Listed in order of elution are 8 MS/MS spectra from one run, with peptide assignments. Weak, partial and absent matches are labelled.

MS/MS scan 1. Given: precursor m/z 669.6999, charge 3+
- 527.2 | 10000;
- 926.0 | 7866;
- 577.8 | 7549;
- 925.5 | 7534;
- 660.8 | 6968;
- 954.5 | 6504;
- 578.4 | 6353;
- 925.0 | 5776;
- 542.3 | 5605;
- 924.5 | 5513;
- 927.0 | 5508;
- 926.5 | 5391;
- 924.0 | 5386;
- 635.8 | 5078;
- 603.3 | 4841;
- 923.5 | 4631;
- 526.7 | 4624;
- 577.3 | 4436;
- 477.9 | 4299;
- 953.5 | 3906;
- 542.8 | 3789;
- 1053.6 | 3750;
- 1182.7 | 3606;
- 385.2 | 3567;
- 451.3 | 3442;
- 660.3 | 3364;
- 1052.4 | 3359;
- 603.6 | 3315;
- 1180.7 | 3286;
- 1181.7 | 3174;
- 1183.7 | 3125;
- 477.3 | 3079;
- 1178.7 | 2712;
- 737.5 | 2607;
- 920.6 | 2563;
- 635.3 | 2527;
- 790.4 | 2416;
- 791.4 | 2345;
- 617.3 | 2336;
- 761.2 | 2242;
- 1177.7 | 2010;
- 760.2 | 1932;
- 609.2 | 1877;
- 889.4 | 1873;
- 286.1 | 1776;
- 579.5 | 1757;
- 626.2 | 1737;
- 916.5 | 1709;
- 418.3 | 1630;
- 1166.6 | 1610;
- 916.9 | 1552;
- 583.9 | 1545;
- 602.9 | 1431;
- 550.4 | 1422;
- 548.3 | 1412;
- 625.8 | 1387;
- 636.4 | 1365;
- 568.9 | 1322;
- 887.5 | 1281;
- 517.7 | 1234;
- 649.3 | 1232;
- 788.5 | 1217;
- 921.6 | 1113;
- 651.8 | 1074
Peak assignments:
* 954.5 = y5
* 542.3 = y6 2+ +E
* 635.3 = y8 2+ +AD
* 737.5 = b4
* 923.5 = b6 +AD
* 1052.4 = b7 +E
* 527.2 = b7 2+
* 916.5 = b11 2+
* 286.1 = y2-H2O
* 790.4 = b5-H2O
Call: [+304.2071]-AVFDADEAFK[+304.2071]ER isolated at M+1, probability 40%; or anything else, probability 60%

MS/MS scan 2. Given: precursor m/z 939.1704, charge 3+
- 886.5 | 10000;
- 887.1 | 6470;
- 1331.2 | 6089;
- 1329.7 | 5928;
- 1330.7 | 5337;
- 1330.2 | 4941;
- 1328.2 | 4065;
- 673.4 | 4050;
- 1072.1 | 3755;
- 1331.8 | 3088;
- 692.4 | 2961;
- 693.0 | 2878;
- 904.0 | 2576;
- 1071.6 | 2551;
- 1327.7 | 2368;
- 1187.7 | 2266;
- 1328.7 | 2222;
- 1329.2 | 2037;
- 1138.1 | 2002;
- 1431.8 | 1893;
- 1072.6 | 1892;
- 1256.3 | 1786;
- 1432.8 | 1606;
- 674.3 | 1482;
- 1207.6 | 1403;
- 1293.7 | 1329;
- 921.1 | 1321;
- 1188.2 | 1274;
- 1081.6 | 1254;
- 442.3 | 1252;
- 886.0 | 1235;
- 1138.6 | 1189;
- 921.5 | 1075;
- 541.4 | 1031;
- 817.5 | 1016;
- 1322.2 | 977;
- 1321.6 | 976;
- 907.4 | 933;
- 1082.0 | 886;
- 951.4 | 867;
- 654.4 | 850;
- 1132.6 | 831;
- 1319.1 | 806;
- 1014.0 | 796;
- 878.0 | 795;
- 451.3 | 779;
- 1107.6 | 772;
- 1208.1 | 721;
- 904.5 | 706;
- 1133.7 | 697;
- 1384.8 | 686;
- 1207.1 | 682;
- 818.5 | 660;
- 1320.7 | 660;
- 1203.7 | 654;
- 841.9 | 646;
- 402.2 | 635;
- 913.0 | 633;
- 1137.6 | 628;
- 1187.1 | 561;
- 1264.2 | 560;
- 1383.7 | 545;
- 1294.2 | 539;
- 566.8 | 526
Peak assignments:
* 402.2 = y4
* 673.4 = y7 +AAE
* 951.4 = y9 +YD
* 1383.7 = y10 +K[+304.2071]
* 692.4 = y10 2+
* 841.9 = y13 2+ +ALD
* 1138.1 = y18 2+
* 1187.1 = y19 2+ +V
* 442.3 = b1 +[+304.2071]-H
* 541.4 = b2 +V
* 654.4 = b3 +L
* 817.5 = b4 +Y
* 1132.6 = b7 +DAE
* 566.8 = b7 2+
* 1203.7 = b8 +A
* 1431.8 = b10 +LD
* 1014.0 = b12 2+ +K[+304.2071]Y
* 1071.6 = b13 2+ +D
* 1207.6 = b16 2+ +AAE
* 1320.7 = b19 2+ +IGG
* 904.5 = a5
* 674.3 = y7 13C
* 818.5 = b4 13C
* 1133.7 = b7 13C
* 1432.8 = b10 13C
Call: [+304.2071]-HVLYDAEALDK[+304.2071]YDAAEIGGR isolated at M+1, probability 99%

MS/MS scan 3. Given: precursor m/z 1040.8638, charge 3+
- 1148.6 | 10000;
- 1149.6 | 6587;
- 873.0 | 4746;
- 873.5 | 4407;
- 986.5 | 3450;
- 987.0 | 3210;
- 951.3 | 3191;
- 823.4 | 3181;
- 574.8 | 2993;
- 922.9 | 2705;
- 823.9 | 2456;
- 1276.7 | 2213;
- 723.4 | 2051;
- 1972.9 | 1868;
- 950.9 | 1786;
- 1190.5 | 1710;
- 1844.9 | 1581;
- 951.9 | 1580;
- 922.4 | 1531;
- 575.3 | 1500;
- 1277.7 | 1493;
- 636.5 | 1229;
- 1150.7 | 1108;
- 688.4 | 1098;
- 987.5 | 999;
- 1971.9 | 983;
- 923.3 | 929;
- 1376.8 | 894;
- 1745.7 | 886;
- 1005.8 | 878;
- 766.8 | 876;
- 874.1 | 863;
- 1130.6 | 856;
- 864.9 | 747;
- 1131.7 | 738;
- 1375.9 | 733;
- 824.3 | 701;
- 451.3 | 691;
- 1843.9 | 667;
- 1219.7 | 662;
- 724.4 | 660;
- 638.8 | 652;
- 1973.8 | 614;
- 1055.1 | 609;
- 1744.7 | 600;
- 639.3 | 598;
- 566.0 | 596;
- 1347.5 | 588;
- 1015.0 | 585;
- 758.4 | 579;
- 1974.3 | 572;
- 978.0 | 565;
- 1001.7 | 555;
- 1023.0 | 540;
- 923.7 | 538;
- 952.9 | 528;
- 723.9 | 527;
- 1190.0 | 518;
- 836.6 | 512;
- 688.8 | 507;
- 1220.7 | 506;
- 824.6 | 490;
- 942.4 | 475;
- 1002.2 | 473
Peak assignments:
* 451.3 = y1 +K[+304.2071]
* 636.5 = y3 +GQ
* 723.4 = y4 +S
* 836.6 = y5 +I
* 1148.6 = y9
* 574.8 = y9 2+
* 1219.7 = y10 +A
* 1276.7 = y11 +G
* 638.8 = y11 2+
* 1375.9 = y12 +V
* 688.4 = y12 2+
* 766.8 = b12 2+
* 823.4 = b13 2+ +L
* 1744.7 = b14 +V
* 873.0 = b14 2+
* 1843.9 = b15 +V
* 922.4 = b15 2+
* 951.3 = b16 2+ +G
* 1971.9 = b17 +A
* 986.5 = b17 2+
* 1130.6 = y9-H2O
* 1190.0 = b22-H2O 2+
* 1131.7 = y9-H2O 13C
* 1149.6 = y9 13C
* 1220.7 = y10 13C
* 1277.7 = y11 13C
Call: [+304.2071]-ASDDFNGDGYADLVVGAPGGTISGQK[+304.2071] isolated at M+1, probability 80%; or [+304.2071]-ASDDFN[+0.9840]GDGYADLVVGAPGGTISGQK[+304.2071], probability 10%
The 1 Da shift has two readings: isotope or deamidation.

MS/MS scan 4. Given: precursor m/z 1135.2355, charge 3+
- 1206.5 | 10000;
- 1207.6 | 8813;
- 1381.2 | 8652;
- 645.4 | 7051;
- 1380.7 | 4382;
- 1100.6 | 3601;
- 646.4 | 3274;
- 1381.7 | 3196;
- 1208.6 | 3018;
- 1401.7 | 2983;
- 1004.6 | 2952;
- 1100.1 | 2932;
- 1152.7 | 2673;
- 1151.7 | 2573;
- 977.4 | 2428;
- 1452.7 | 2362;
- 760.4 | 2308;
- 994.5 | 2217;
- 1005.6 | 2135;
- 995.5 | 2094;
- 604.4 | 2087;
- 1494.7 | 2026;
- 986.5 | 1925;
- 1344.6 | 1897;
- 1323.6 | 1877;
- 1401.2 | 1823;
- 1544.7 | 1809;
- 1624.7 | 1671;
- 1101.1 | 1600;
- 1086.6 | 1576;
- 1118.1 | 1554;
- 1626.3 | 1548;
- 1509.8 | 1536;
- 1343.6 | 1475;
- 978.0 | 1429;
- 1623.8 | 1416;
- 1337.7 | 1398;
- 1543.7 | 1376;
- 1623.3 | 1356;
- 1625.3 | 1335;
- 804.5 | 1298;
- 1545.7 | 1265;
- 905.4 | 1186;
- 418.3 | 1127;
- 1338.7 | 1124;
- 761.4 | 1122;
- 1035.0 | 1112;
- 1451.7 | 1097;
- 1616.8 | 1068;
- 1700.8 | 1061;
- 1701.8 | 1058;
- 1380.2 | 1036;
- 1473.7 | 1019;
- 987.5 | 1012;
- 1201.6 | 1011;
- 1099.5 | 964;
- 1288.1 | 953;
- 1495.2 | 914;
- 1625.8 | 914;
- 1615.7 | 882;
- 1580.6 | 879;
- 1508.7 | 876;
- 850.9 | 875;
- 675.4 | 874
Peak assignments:
* 645.4 = y7
* 760.4 = y8 +N[+0.9840]
* 994.5 = y10 +YA
* 1206.5 = y12 +PD
* 1343.6 = y13 +H
* 1543.7 = y15 +AE
* 850.9 = y17 2+ +GV
* 418.3 = b1 +[+304.2071]-I
* 604.4 = b3 +AD
* 675.4 = b4 +A
* 804.5 = b5 +E
* 905.4 = b6 +T
* 1004.6 = b7 +V
* 1151.7 = b8 +F
* 1337.7 = b9 +W
* 1451.7 = b10 +N
* 1508.7 = b11 +G
* 1100.1 = b18 2+
* 1380.2 = b23 2+
* 1494.7 = b26 2+ +GTA
* 1118.1 = y22-H2O 2+
* 986.5 = b7-H2O
* 977.4 = y20 2+ or y10-NH3
* 646.4 = y7 13C
* 761.4 = y8 13C
* 987.5 = b7-H2O 13C
* 1005.6 = b7 13C
* 1207.6 = y12 13C
* 1338.7 = b9 13C
Call: [+304.2071]-IADAETVFWNGPVGVAEHPDYAN[+0.9840]GTAAVAR, probability 98%

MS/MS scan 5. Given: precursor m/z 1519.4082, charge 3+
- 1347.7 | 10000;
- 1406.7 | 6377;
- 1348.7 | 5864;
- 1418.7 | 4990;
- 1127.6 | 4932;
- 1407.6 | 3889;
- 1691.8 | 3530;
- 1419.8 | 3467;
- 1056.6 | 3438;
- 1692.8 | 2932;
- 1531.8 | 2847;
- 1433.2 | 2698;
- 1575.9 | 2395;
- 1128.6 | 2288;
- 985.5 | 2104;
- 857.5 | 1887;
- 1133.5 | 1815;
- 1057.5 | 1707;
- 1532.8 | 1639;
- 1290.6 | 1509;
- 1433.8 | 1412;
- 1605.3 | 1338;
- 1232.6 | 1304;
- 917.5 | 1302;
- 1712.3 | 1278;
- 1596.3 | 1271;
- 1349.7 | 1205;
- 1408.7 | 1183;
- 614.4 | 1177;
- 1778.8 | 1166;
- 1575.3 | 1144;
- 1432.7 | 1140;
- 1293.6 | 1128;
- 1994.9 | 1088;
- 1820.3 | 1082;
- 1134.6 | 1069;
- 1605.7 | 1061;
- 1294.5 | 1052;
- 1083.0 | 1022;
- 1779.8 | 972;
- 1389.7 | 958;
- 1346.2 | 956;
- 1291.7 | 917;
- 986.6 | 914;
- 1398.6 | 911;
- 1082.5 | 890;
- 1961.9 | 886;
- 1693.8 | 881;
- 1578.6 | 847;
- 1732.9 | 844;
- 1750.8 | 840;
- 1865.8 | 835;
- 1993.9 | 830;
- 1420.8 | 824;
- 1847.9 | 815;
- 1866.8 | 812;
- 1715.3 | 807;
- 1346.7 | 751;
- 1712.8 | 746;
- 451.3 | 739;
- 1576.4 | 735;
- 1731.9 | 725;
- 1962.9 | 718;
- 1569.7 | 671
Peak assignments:
* 451.3 = y1 +K[+304.2071]
* 614.4 = y2 +Y
* 857.5 = y4 +DQ
* 985.5 = y5 +Q
* 1056.6 = y6 +A
* 1127.6 = y7 +A
* 1290.6 = y8 +Y
* 1347.7 = y9 +G
* 1418.7 = y10 +A
* 1531.8 = y11 +L
* 1731.9 = y13 +SI
* 1961.9 = y15 +DD
* 1082.5 = y17 2+ +TT
* 1232.6 = y20 2+ +DAL
* 1433.2 = y25 2+
* 1575.3 = y28 2+ +N[+0.9840]GL
* 1712.3 = y30 2+ +C[+57.0215]I
* 1820.3 = y32 2+ +SE
* 917.5 = b5
* 1133.5 = b7 +SE
* 1293.6 = b8 +C[+57.0215]
* 1406.7 = b9 +I
* 1578.6 = b11 +N[+0.9840]G
* 1691.8 = b12 +L
* 1778.8 = b13 +S
* 1865.8 = b14 +S
* 1993.9 = b16 +GA
* 1569.7 = b27 2+
* 1605.3 = b28 2+ +A
* 1715.3 = b30 2+ +GY
* 1847.9 = b14-H2O
* 1346.2 = y23 2+ or b23-H2O 2+
* 1389.7 = b9-NH3 or y24 2+
* 1750.8 = b31 2+ or a13
* 986.6 = y5 13C
* 1057.5 = y6 13C
* 1128.6 = y7 13C
* 1134.6 = b7 13C
* 1291.7 = y8 13C
* 1294.5 = b8 13C
* 1348.7 = y9 13C
* 1407.6 = b9 13C
* 1419.8 = y10 13C
* 1532.8 = y11 13C
* 1692.8 = b12 13C
* 1732.9 = y13 13C
* 1779.8 = b13 13C
* 1866.8 = b14 13C
* 1962.9 = y15 13C
* 1994.9 = b16 13C
Call: [+304.2071]-QYGTYSEC[+57.0215]IN[+0.9840]GLSSGAVDALTTDDSILAGYAAQDQYK[+304.2071] isolated at M+1, probability 90%

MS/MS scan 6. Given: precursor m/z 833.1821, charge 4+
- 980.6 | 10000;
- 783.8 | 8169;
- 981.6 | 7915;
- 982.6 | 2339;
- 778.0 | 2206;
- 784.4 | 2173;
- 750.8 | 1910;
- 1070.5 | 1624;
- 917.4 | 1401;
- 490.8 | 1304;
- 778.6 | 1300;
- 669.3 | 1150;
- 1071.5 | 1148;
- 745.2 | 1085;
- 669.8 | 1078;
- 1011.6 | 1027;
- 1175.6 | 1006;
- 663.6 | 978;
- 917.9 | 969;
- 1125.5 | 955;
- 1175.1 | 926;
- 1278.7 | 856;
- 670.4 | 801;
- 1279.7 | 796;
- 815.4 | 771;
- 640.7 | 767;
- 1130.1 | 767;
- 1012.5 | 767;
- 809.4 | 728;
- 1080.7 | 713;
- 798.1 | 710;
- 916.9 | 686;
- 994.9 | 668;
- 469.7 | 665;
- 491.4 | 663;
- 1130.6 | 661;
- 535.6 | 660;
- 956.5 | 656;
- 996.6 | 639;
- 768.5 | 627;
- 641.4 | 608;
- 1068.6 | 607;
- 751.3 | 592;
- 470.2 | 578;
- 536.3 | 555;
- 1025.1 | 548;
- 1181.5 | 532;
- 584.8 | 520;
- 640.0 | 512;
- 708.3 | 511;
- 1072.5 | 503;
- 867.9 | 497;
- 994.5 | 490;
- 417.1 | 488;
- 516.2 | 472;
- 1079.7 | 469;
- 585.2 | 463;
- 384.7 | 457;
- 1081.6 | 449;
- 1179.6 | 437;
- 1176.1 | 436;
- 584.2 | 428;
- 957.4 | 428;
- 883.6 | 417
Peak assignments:
* 768.5 = y7
* 883.6 = y8 +D
* 980.6 = y9 +P
* 490.8 = y9 2+
* 1079.7 = y10 +V
* 798.1 = y15 2+
* 708.3 = b3 +[+304.2071]-NC[+57.0215]E
* 809.4 = b4 +T
* 956.5 = b5 +F
* 1070.5 = b6 +N
* 917.4 = b13 2+
* 1125.5 = b17 2+
* 957.4 = b5 13C
* 981.6 = y9 13C
* 1071.5 = b6 13C
Call: [+304.2071]-NC[+57.0215]ETFNPLGPWLVTADEVPDPQALALR isolated at M+2, probability 80%; or [+304.2071]-NC[+57.0215]ETFN[+0.9840]PLGPWLVTADEVPDPQALALR isolated at M+1, probability 5%
The 1 Da shift has two readings: isotope or deamidation.

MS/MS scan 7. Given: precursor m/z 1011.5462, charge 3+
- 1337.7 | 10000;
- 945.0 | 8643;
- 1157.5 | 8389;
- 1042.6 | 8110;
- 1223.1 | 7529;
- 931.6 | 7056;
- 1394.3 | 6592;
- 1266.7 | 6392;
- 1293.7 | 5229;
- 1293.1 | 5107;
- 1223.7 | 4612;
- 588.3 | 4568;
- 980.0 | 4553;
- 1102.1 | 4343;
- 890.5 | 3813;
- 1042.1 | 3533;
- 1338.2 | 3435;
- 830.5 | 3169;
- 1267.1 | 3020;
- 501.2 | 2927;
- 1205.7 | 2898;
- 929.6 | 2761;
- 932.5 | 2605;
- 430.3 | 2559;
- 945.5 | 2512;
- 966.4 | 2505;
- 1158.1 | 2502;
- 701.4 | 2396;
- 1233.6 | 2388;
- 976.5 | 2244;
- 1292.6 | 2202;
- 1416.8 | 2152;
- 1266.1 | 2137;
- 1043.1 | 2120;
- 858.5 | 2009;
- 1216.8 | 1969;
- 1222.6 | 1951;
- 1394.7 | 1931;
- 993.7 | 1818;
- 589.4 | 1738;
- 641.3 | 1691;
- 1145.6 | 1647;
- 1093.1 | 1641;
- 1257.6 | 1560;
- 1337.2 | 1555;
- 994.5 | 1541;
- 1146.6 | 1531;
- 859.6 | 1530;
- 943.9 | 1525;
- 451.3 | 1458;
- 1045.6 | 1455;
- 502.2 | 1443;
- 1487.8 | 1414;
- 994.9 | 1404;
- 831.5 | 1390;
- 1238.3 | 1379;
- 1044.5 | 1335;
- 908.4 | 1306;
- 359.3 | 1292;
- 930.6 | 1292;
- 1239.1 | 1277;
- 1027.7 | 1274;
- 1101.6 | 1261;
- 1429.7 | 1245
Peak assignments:
* 359.3 = y3 +LAR
* 430.3 = y4 +A
* 501.2 = y5 +A
* 588.3 = y6 +S
* 701.4 = y7 +L
* 830.5 = y8 +E
* 931.6 = y9 +T
* 1044.5 = y10 +L
* 1145.6 = y11 +T
* 1216.8 = y12 +A
* 1416.8 = y14 +AE
* 858.5 = b6
* 929.6 = b7 +A
* 908.4 = b16 2+
* 1101.6 = b20 2+
* 1223.1 = b22 2+ +EL
* 1266.1 = b23 2+ +S
* 1337.2 = b25 2+ +AA
* 1042.1 = b19-H2O 2+
* 589.4 = y6 13C
* 831.5 = y8 13C
* 930.6 = b7 13C
* 932.5 = y9 13C
Call: [+304.2071]-LAGQLAASNGDLAEAEATLTELSAALAR isolated at M+1, probability 70%; or [+304.2071]-LAGQLAASN[+0.9840]GDLAEAEATLTELSAALAR, probability 15%
The 1 Da shift has two readings: isotope or deamidation.

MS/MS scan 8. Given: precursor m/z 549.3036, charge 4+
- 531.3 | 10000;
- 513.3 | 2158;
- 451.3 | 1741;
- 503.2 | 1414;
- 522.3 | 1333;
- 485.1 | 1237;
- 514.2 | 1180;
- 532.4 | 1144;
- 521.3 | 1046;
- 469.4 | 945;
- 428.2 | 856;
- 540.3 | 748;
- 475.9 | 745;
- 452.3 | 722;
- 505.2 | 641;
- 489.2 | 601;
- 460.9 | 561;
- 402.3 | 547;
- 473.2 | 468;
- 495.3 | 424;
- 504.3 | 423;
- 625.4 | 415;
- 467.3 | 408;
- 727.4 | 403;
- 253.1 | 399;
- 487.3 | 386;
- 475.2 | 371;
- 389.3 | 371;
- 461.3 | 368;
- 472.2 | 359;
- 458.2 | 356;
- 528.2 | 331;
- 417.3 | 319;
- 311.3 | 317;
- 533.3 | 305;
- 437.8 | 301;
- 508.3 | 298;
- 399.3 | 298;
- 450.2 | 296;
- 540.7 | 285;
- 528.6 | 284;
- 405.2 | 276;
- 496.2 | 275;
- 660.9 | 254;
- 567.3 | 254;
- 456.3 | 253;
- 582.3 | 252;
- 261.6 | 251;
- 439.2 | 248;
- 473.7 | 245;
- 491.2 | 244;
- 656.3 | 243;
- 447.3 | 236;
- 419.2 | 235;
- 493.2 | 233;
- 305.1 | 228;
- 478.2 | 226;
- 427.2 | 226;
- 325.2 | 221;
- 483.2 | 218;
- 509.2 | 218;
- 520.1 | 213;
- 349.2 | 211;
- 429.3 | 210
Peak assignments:
* 451.3 = y1 +K[+304.2071]
* 522.3 = y2 +A
* 472.2 = b5
* 656.3 = b7 +LA
* 727.4 = b8 +A
* 452.3 = y1 13C
Call: DADAVLAAFAETVGEIVAK[+304.2071], probability 90%

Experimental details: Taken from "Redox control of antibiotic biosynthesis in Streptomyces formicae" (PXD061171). The origin of the sample is Streptomyces formicae. Protease for the digest: trypsin. Fragmentation: CID; instrument: Orbitrap Eclipse. Fragment tolerance: 0.5 m/z.